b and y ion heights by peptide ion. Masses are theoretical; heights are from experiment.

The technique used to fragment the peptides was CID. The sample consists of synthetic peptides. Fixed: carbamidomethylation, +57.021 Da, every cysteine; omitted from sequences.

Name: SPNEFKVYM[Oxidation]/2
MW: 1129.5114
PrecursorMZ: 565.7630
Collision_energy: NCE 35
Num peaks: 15
166.053 8 y1
185.092 9 b2
299.135 3 b3
329.117 34 y2
428.178 36 b4
473.721 21 y7^2
483.240 4 b8^2
522.247 75 y8^2
556.280 29 y4
575.246 6 b5
703.341 100 b6
802.409 24 b7
832.391 30 y6
946.434 37 y7
965.473 29 b8

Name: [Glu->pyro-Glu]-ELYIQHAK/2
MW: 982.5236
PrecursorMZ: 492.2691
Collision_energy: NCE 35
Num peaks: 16
147.113 2 y1
218.150 10 y2
225.123 2 b2
242.137 2 y4^2
298.679 6 y5^2
355.209 39 y3
380.211 50 y6^2
388.187 32 b3
436.753 2 y7^2
483.267 100 y4
501.271 10 b4
596.352 50 y5
629.329 2 b5
759.415 8 y6
766.388 12 b6
837.425 16 b7

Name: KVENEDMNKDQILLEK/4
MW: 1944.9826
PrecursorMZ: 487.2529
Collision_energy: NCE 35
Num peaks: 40
147.113 2 y1
195.123 2 y3^2
228.171 6 b2
251.665 13 y4^2
276.155 4 y2
300.653 14 b5^2
308.207 5 y5^2
357.213 14 b3
358.167 29 b6^2
363.506 2 b9^3
367.549 2 y9^3
372.237 18 y6^2
389.239 44 y3
401.849 3 b10^3
411.229 13 y10^3
423.687 6 b7^2
429.750 3 y7^2
444.535 9 b11^3
449.571 11 y11^3
471.256 17 b4
480.708 3 b8^2
493.798 6 y8^2
502.324 73 y4
519.924 12 b13^3
530.599 9 y13^3
544.756 2 b9^2
550.819 37 y9^2
557.619 3 b14^3
573.614 3 y14^3
600.299 14 b5
602.269 8 b10^2
606.636 4 y15^3
615.408 12 y5
616.339 95 y10^2
666.298 100 b11^2
673.853 77 y11^2
715.326 26 b6
722.840 53 b12^2
743.466 1 y6
779.383 4 b13^2